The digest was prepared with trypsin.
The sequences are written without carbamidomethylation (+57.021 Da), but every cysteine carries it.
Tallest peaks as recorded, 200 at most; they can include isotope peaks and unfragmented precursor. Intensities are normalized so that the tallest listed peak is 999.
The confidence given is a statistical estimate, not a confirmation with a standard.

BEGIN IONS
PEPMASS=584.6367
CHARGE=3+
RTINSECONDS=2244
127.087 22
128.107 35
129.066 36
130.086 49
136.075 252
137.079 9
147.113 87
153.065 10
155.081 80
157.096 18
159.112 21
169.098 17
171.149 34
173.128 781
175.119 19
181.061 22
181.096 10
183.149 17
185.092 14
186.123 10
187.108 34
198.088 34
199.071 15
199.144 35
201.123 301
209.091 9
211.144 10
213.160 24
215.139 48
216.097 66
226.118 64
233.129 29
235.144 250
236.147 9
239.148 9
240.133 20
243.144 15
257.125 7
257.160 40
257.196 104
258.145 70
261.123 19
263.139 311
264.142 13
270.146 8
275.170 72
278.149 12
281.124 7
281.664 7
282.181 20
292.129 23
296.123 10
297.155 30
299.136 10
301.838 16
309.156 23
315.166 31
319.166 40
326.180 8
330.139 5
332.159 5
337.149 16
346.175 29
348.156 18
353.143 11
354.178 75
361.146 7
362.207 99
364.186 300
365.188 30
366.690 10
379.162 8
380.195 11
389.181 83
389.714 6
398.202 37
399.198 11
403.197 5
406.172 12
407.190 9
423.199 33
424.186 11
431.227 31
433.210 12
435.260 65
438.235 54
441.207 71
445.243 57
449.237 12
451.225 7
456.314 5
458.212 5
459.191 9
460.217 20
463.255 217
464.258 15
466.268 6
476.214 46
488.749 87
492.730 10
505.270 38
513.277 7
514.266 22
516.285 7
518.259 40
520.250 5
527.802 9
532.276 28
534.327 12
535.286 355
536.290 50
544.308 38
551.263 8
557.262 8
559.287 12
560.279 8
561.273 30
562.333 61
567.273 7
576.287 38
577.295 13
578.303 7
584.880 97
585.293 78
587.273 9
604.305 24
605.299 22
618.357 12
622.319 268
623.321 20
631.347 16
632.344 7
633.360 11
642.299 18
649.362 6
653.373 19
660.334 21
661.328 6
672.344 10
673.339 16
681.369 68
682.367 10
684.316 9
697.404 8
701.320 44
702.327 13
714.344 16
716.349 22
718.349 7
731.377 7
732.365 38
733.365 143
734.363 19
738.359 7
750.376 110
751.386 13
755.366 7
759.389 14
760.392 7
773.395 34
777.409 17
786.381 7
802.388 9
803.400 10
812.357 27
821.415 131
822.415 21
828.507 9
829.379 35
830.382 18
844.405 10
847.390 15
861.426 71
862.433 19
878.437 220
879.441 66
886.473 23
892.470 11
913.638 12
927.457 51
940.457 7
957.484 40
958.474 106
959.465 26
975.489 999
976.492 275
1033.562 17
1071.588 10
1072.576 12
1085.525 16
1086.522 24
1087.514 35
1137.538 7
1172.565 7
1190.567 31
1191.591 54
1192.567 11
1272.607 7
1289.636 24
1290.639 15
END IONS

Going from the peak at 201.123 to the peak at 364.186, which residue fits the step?
The step is 163.063; tyrosine (Y) has residue mass 163.063 and matches it.

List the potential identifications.
TVYVVSQPGAQSPYQK
How sure: 99%

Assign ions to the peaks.
127.087  int(PG-CO)
129.066  int(GA)
130.086  y1-NH3
136.075  imm. Y
137.079  imm. Y 13C
147.113  y1
155.081  int(PG)
157.096  int(SP-CO)
159.112  int(VS-CO)
169.098  int(VS-H2O)
171.149  int(VV-CO)
173.128  a2
185.092  int(SP)
187.108  int(VS)
198.088  int(SQ-H2O)
199.144  int(VV)
201.123  b2
216.097  int(SQ)
226.118  int(QP)
233.129  int(PY-CO)
235.144  int(VY-CO)
236.147  int(VY-CO) 13C
257.125  int(GAQ)
257.160  y2-H2O
258.145  y2-NH3
261.123  int(PY)
263.139  int(VY)
264.142  int(VY) 13C
275.170  y2
292.129  int(YQ)
297.155  int(VSQ-H2O)
315.166  int(VSQ)
346.175  b3-H2O
348.156  int(SPY)
354.178  int(QPGA)
362.207  int(VYV)
364.186  b3
365.188  b3 13C
366.690  y6-H2O²⁺
389.181  int(PYQ)
435.260  a4
438.235  y3
441.207  int(PGAQS)
445.243  b4-H2O
449.237  int(YVVS)
463.255  b4
464.258  b4 13C
476.214  int(QSPY)
518.259  y4-NH3
535.286  y4
536.290  y4 13C
544.308  b5-H2O
604.305  y5-H2O
622.319  y5
623.321  y5 13C
631.347  b6-H2O
732.365  y6-H2O
750.376  y6
751.386  y6 13C
777.409  b7
803.400  y7-H2O
821.415  y7
822.415  y7 13C
878.437  y8
879.441  y8 13C
957.484  y9-H2O
975.489  y9
976.492  y9 13C
1086.522  y10-NH3
1172.565  y11-H2O
1289.636  y12
1290.639  y12 13C

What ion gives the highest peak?
Ion y9 is the peak at m/z 975.489: the last 9 residues (PGAQSPYQK), charge 1+.

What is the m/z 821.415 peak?
The identity of the m/z 821.415 peak is y7: the last 7 residues (AQSPYQK), charge 1+.